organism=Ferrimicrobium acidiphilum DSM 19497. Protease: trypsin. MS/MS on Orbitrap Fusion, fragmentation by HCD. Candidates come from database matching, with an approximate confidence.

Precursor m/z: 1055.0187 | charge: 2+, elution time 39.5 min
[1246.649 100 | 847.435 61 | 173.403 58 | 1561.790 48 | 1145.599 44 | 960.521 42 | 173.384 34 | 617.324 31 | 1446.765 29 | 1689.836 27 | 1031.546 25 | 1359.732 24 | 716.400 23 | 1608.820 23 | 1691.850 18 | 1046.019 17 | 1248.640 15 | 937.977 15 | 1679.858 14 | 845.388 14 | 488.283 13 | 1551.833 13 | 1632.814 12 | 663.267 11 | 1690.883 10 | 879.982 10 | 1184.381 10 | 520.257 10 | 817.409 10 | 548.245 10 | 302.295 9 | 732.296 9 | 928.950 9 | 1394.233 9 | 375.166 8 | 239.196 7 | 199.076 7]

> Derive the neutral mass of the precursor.
With 1.00728 as the proton mass, (m/z − 1.00728) × 2 = 2108.023 Da.

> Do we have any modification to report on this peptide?
No reportable modification.

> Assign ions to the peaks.
488.283 y(4)
548.245 b(7)
617.324 y(5)
663.267 b(8)
716.400 y(6)
732.296 b(9)-H2O
845.388 b(10)-H2O
847.435 y(7)
928.950 y(19)-H2O++
937.977 y(19)++
960.521 y(8)
1031.546 y(9)
1046.019 p-H2O++
1145.599 y(10)
1246.649 y(11)
1359.732 y(12)
1446.765 y(13)
1561.790 y(14)
1632.814 y(15)
1689.836 y(16)

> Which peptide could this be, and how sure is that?
1. AYGGAGADSITNAIMVEELAR (very strong, 99%)

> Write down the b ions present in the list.
b7 and b8.

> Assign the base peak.
The ion y(11) accounts for m/z 1246.649: the last 11 residues (TNAIMVEELAR), charge 1+.